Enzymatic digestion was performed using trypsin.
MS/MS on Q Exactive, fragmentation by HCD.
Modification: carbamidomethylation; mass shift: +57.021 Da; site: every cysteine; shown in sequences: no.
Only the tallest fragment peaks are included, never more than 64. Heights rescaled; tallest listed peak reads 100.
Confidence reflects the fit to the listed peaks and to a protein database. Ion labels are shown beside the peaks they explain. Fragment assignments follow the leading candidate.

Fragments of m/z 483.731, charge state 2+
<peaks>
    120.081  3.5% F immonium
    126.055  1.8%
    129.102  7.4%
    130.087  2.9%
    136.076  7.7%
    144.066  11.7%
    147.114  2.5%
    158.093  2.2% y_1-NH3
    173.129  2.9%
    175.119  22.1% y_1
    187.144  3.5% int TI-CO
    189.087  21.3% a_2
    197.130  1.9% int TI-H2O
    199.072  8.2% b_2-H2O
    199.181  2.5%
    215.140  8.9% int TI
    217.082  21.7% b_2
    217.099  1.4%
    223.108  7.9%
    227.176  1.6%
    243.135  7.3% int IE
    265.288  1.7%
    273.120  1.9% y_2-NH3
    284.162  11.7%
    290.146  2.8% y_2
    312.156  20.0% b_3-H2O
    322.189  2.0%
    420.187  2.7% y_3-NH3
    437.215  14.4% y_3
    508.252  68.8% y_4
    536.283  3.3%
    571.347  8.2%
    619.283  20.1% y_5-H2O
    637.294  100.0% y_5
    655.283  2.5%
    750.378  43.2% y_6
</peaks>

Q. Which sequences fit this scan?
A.
- DTIEAFDR (0.99)